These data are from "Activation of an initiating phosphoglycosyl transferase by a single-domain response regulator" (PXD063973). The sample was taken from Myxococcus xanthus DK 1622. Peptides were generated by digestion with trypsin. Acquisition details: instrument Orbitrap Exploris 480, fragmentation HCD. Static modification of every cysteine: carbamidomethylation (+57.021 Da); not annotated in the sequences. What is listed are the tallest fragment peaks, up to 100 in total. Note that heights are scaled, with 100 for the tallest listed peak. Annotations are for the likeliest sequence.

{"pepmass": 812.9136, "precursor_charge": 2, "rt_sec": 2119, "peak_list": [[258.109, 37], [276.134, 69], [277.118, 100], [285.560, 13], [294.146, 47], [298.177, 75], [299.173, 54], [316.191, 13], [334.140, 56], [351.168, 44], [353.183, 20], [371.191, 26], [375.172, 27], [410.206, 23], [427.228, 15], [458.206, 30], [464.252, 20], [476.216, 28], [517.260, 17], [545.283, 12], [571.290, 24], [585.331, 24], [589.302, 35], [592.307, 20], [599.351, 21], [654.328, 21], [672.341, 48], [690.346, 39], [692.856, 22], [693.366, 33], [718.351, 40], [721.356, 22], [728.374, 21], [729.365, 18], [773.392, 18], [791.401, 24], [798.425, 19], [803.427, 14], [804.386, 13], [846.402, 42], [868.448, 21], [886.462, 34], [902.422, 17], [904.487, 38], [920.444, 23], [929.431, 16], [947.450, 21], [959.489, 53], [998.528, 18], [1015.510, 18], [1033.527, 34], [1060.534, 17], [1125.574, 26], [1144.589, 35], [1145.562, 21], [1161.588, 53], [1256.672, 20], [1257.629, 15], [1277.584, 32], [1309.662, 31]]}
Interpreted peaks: 294.146 y_2, 351.168 y_3, 464.252 y_4, 592.307 y_5, 721.356 y_6, 1309.662 y_12, 316.191 b_3, 690.346 b_7, 791.401 b_8, 904.487 b_9, 1033.527 b_10, 1161.588 b_11, 276.134 y_2-H2O, 277.118 y_2-NH3, 334.140 y_3-NH3, 298.177 b_3-H2O, 672.341 b_7-H2O, 773.392 b_8-H2O, 886.462 b_9-H2O, 1015.510 b_10-H2O, 1256.672 b_12-H2O, 1257.629 b_12-NH3, 258.109 int(EQ), 299.173 int(QLG), 476.216 int(PGGYT), 589.302 int(PGGYTI)
Best match: ITTPGGYTIEQLGQF
Match probability: 0.99
Close rivals: none in contention
Modified residues: none
Molecular formula: C74H113N17O24
Precursor mass error: -1.1 ppm
Matched intensity: 56%
Bond coverage: 8 of 14
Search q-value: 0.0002
From protein: DUF1521 domain-containing protein (MXAN_2458, Q1D9J5)
Organism: Myxococcus xanthus